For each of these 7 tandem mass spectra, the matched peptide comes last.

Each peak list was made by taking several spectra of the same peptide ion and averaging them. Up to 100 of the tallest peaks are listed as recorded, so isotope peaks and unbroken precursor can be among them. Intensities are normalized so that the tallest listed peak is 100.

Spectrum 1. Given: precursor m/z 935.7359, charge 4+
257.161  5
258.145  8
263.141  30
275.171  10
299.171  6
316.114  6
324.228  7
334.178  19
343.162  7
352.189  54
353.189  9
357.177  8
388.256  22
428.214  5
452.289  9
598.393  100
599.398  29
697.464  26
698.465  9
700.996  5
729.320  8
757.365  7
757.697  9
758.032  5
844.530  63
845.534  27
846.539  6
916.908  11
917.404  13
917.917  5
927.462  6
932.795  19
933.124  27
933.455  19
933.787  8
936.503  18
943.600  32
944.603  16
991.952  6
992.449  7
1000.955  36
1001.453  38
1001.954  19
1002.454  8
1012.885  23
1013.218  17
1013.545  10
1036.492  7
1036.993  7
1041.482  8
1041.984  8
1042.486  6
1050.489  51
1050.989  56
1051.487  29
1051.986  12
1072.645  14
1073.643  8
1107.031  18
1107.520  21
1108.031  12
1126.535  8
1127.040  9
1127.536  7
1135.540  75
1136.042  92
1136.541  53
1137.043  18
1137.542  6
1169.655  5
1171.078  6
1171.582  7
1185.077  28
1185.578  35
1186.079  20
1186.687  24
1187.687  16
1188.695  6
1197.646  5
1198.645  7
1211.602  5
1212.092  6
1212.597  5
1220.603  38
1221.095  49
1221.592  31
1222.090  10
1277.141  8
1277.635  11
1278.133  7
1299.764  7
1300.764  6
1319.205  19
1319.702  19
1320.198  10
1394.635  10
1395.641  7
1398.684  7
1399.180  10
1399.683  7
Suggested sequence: EDAIYHSTYTGRPPDEPAVLGVALN(deam)EVFVPILQK
Confidence: 99%
Modified residues: deamidation on N25
Formula: C171H263N41O53
Calculated mass: 3738.9145 Da
Bond coverage: 19 of 33
Marked peaks: 598.393 y(5), 1136.042 b(21)++ isotope, 1135.540 b(21)++, 844.530 y(7), 1050.989 b(19)++ isotope, 1136.541 b(21)++ 2nd isotope, 1050.489 b(19)++, 1221.095 b(23)++ isotope, 1001.453 b(18)++ isotope, 1220.603 b(23)++, 1000.955 b(18)++, 1185.578 b(22)++ isotope, 943.600 y(8), 1221.592 b(23)++ 2nd isotope, 599.398 y(5) isotope, 1051.487 b(19)++ 2nd isotope, 1185.077 b(22)++, 845.534 y(7) isotope, 697.464 y(6), 388.256 y(3), 1107.520 b(20)++ isotope, 1186.079 b(22)++ 2nd isotope, 1001.954 b(18)++ 2nd isotope, 1107.031 b(20)++, 1137.043 b(21)++ 3rd isotope, 944.603 y(8) isotope, 1072.645 y(9), 917.404 b(8), 1051.986 b(19)++ 3rd isotope, 1108.031 b(20)++ 2nd isotope, 1277.635 b(24)++ isotope, 916.908 b(16)++, 1222.090 b(23)++ 3rd isotope, 275.171 y(2), 1394.635 b(12), 452.289 int(PILQ), 698.465 y(6) isotope, 1127.040 b(21)-H2O++ isotope, 757.697 b(21)+++ isotope, 1277.141 b(24)++, 1041.984 b(19)-H2O++ isotope, 1041.482 b(19)-H2O++, 729.320 b(6), 1002.454 b(18)++ 3rd isotope, 1073.643 y(9) isotope, 258.145 y(2)-NH3, 1126.535 b(21)-H2O++, 324.228 int(PIL), 992.449 b(18)-H2O++ isotope, 757.365 b(21)+++, 1278.133 b(24)++ 2nd isotope, 1395.641 b(12) isotope, 1127.536 b(21)-H2O++ 2nd isotope, 316.114 b(3), 1042.486 b(19)-H2O++ 2nd isotope, 846.539 y(7) 2nd isotope, 991.952 b(18)-H2O++, 1212.092 b(23)-H2O++ isotope, 1169.655 y(10)-H2O, 1211.602 b(23)-H2O++, 257.161 y(2)-H2O, 1212.597 b(23)-H2O++ 2nd isotope, 758.032 b(21)+++ 2nd isotope

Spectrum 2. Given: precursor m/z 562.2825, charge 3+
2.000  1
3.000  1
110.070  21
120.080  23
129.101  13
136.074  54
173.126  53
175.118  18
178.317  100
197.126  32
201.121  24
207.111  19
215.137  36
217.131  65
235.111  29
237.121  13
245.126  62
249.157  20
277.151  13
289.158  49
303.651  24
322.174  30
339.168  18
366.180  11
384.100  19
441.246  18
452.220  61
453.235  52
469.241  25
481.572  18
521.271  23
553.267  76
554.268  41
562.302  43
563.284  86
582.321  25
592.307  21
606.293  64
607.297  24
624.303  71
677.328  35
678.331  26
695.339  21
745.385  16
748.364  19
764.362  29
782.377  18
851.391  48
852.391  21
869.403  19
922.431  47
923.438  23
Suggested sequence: E(pyro)IPFLYASSAATYGGR
Confidence: 99%
Modified residues: cyclisation to pyroglutamate on E1
Formula: C78H113N19O23
Calculated mass: 1683.8257 Da
Bond coverage: 12 of 15
Marked peaks: 553.267 y(5), 624.303 y(6), 217.131 int(PF-CO), 606.293 y(6)-H2O, 245.126 int(PF), 452.220 y(4), 136.074 immonium Y, 289.158 y(3), 851.391 y(9)-H2O, 922.431 y(10)-H2O, 554.268 y(5) isotope, 677.328 y(7)-H2O, 197.126 a(2), 322.174 b(3), 764.362 y(8)-H2O, 678.331 y(7)-H2O isotope, 582.321 b(5), 469.241 b(4), 303.651 y(6)-H2O++, 607.297 y(6)-H2O isotope, 120.080 immonium F, 521.271 int(PFLY), 923.438 y(10)-H2O isotope, 592.307 int(PFLYA), 695.339 y(7), 852.391 y(9)-H2O isotope, 249.157 int(LY-CO), 207.111 b(2)-H2O, 869.403 y(9), 782.377 y(8), 339.168 y(7)-H2O++, 441.246 a(4), 175.118 y(1), 745.385 b(6), 277.151 int(LY)

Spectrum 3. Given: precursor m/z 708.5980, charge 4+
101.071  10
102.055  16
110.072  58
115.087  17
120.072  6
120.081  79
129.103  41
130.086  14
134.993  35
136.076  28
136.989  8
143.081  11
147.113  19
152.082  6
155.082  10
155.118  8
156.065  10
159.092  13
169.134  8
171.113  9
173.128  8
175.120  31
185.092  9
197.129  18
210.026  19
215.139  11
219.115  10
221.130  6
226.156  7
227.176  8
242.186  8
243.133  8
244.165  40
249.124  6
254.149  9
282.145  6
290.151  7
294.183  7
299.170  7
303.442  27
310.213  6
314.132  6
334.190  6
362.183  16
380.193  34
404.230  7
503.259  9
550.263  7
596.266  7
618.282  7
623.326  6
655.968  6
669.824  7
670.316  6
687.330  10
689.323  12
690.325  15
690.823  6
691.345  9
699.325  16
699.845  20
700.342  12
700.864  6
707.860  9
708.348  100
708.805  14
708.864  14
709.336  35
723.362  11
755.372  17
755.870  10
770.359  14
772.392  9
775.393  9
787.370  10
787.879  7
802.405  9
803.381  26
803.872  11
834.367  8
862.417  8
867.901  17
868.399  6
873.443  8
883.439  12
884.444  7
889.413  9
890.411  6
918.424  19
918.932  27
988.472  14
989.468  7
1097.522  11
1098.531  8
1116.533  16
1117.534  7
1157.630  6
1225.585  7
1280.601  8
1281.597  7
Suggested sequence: ELHPVLKNPDDPDTVDVIM(ox)HM(ox)LDR
Confidence: 90%
Modified residues: oxidation on M19 and oxidation on M21
Formula: C121H195N33O41S2
Calculated mass: 2830.3630 Da
Bond coverage: 8 of 23
Marked peaks: 110.072 immonium H, 380.193 b(3), 175.120 y(1), 755.372 y(13)-CH4SO++, 102.055 a(1), 362.183 b(3)-H2O, 770.359 y(6)-CH4SO, 883.439 y(7)-CH4SO, 215.139 a(2), 755.870 y(13)-CH4SO++ isotope, 787.370 y(13)++, 687.330 y(5), 834.367 y(6), 243.133 b(2), 787.879 y(13)++ isotope, 290.151 y(2), 669.824 b(12)-NH3++, 550.263 y(4), 884.444 y(7)-CH4SO isotope, 623.326 y(5)-CH4SO, 670.316 y(5)-NH3

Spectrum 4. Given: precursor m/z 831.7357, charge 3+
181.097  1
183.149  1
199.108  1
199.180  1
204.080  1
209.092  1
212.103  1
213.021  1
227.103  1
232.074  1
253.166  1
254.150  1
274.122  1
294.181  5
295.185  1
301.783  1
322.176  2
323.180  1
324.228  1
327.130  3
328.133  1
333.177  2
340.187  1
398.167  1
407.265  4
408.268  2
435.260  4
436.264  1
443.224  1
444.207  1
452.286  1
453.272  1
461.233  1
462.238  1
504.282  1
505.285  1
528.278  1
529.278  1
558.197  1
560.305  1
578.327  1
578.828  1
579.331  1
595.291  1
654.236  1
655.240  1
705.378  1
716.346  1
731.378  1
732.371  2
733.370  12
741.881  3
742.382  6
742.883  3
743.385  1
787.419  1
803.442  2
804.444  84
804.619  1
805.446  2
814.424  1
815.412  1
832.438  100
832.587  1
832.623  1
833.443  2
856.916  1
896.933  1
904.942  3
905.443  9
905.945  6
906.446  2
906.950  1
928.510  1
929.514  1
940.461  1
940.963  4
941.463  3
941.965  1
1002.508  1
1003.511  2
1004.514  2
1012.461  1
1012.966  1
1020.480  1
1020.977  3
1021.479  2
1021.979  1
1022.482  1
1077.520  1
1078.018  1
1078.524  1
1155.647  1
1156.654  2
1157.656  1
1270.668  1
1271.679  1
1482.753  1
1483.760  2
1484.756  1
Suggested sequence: EPILC(cam)APN(deam)DPDDARPLSAVQGEK
Confidence: 90%
Modified residues: carbamidomethylation on C5 and deamidation on N8
Formula: C105H169N29O39S
Calculated mass: 2492.1853 Da
Bond coverage: 11 of 22
Marked peaks: 733.370 y(14)-NH3++, 435.260 b(4)-H2O, 1020.977 y(19)++, 741.881 y(14)++, 1021.479 y(19)++ isotope, 333.177 y(3), 322.176 b(3)-H2O, 1156.654 y(11) isotope, 436.264 b(4)-H2O isotope, 1155.647 y(11), 1482.753 y(14), 199.108 a(2), 209.092 b(2)-H2O, 1077.520 y(20)++, 1078.018 y(20)++ isotope, 461.233 y(4), 1021.979 y(19)++ 2nd isotope, 928.510 y(9), 578.327 y(11)++, 578.828 y(11)++ isotope, 595.291 b(5)-H2O, 340.187 b(3), 1078.524 y(20)++ 2nd isotope, 814.424 y(8)-NH3, 1012.966 y(19)-NH3++ isotope, 227.103 b(2), 929.514 y(9) isotope, 453.272 b(4), 444.207 y(4)-NH3, 579.331 y(11)++ 2nd isotope, 1012.461 y(19)-NH3++, 323.180 b(3)-H2O isotope, 1270.668 y(12), 1271.679 y(12) isotope, 462.238 y(4) isotope, 1157.656 y(11) 2nd isotope, 1022.482 y(19)++ 3rd isotope, 324.228 int(PIL), 856.916 y(16)++, 443.224 y(4)-H2O, 560.305 y(5)

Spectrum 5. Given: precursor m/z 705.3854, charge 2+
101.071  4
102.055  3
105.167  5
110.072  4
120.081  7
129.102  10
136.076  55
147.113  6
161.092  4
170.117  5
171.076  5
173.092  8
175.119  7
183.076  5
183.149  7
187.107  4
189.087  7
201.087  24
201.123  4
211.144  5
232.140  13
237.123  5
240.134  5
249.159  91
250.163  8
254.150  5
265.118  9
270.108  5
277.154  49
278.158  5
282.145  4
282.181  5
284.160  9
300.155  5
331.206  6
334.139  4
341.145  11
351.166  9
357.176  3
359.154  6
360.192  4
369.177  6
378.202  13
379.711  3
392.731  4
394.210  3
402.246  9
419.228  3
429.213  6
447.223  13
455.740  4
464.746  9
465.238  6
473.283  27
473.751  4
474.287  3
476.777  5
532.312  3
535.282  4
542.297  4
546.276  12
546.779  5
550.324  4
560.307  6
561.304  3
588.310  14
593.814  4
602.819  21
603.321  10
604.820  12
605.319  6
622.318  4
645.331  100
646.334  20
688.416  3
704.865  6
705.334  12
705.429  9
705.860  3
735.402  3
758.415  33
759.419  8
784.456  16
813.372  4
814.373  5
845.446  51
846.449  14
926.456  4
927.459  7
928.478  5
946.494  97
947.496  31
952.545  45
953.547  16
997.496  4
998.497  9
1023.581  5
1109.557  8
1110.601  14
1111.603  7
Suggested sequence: EAVSAPAPQVELAK
Confidence: 90%
Modified residues: none
Formula: C62H104N16O21
Calculated mass: 1408.7562 Da
Bond coverage: 6 of 13
Marked peaks: 952.545 y(9), 201.087 b(2), 953.547 y(9) isotope, 784.456 y(7), 129.102 y(1)-H2O, 173.092 a(2), 369.177 b(4)-H2O, 147.113 y(1), 1023.581 y(10), 476.777 y(9)++, 300.155 b(3), 183.076 b(2)-H2O, 282.145 b(3)-H2O, 101.071 immonium Q, 201.123 y(2)-NH3, 392.731 y(7)++, 102.055 a(1)

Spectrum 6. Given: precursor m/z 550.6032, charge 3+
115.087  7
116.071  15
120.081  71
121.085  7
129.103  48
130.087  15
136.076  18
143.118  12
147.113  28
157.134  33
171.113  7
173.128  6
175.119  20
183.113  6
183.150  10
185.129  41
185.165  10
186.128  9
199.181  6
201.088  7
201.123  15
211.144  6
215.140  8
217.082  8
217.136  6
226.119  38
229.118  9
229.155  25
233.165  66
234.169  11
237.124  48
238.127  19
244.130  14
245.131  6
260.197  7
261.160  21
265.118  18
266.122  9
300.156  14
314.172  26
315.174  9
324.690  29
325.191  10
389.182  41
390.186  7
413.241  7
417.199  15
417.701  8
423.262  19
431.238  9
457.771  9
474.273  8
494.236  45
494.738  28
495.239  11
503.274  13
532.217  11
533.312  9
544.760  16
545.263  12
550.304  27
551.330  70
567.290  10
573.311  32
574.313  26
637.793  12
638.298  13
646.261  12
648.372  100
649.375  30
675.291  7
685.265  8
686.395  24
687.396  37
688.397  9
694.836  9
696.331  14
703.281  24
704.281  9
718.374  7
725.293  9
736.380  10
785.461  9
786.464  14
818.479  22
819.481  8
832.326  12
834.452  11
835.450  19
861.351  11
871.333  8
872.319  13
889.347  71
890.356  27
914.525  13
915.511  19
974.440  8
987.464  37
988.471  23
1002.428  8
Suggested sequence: ERMDNGEGLPQYIK
Confidence: 99%
Modified residues: none
Formula: C70H112N20O24S
Calculated mass: 1648.7879 Da
Bond coverage: 9 of 13
Marked peaks: 648.372 y(5), 889.347 b(8), 129.103 y(1)-H2O, 389.182 int(PQY), 649.375 y(5) isotope, 324.690 y(5)++, 147.113 y(1), 890.356 b(8) isotope, 703.281 b(6), 818.479 y(7), 423.262 y(3), 136.076 immonium Y, 130.087 y(1)-NH3, 300.156 int(EGL), 872.319 b(8)-NH3, 646.261 b(5), 832.326 b(7), 532.217 b(4), 861.351 a(8), 325.191 y(5)++ isotope, 704.281 b(6) isotope, 533.312 y(4)-H2O, 819.481 y(7) isotope, 871.333 b(8)-H2O, 1002.428 b(9), 974.440 a(9), 260.197 y(2), 390.186 int(PQY) isotope, 675.291 a(6)

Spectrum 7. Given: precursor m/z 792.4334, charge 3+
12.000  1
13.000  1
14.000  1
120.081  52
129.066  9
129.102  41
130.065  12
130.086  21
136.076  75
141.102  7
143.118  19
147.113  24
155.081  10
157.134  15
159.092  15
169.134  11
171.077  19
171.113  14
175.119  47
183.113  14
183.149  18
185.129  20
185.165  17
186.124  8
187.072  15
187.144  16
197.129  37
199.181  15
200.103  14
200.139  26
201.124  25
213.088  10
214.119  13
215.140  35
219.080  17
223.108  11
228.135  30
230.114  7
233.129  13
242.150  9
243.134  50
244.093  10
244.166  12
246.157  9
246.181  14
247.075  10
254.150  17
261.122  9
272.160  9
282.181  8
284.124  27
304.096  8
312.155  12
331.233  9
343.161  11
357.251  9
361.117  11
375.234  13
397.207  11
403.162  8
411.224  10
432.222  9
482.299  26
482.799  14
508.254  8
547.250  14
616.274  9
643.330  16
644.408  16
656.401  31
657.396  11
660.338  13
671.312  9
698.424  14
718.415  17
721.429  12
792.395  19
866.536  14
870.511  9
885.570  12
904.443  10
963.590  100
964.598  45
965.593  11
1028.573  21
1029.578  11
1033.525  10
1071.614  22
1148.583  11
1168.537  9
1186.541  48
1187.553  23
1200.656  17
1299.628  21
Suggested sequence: EIQHYLDTGELLPPLPLAEVK
Confidence: 99%
Modified residues: none
Formula: C110H175N25O33
Calculated mass: 2374.2784 Da
Bond coverage: 10 of 20
Marked peaks: 963.590 y(9), 136.076 immonium Y, 243.134 b(2), 1186.541 b(10), 964.598 y(9) isotope, 129.102 y(1)-H2O, 215.140 a(2), 656.401 y(6), 482.299 y(9)++, 147.113 y(1), 1187.553 b(10) isotope, 130.086 y(1)-NH3, 1299.628 b(11), 643.330 a(5), 866.536 y(8), 246.181 y(2), 482.799 y(9)++ isotope, 965.593 y(9) 2nd isotope, 657.396 y(6) isotope, 411.224 int(PLAE), 671.312 b(5), 1168.537 b(10)-H2O, 508.254 b(4), 282.181 int(PLA)

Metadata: Sampled organism(s): Escherichia coli. Method used for fragmentation: HCD.